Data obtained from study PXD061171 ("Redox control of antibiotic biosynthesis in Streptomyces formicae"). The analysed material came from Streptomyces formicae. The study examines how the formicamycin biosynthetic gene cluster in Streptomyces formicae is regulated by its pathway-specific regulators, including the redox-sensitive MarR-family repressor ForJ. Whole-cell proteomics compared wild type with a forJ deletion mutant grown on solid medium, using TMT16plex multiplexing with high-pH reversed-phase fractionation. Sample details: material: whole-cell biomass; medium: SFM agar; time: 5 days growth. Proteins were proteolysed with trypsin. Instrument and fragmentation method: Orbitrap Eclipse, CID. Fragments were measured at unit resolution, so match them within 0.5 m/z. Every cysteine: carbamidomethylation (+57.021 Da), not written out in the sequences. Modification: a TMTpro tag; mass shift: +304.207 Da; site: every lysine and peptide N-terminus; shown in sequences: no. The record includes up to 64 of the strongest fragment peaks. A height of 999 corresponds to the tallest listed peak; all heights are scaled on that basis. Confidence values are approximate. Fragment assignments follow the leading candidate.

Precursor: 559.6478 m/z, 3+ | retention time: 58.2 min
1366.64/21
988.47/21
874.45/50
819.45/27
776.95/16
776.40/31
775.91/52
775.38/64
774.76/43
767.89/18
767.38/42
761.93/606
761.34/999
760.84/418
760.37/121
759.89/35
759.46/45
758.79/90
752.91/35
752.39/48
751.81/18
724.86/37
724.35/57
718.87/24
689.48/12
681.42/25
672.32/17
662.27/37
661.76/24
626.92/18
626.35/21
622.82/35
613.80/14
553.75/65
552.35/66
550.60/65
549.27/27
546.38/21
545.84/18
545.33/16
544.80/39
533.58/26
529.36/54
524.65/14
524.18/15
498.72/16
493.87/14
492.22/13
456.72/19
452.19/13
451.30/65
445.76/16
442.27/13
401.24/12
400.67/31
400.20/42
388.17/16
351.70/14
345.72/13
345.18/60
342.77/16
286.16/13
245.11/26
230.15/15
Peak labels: b3^2+ at 345.18 | y1 at 451.30 | y1 isotope at 452.19 | a2 at 546.38 | precursor-18^3+ at 553.75 | y3 at 681.42 | b4-17 at 819.45 | y5 at 988.47
Leading candidate: LRDFCETK
Est. probability: 90%
Modified residues: only the fixed ones
Backbone bonds with an ion: 3 of 7
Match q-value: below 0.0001
From protein: Butyryl-CoA dehydrogenase (KY5_5837, A0A291QHD7)
Organism: Streptomyces formicae
Neutral mass: 1675.922 Da
Order not fixed by the main ion series: L1-D3, F4-C5, E6-T7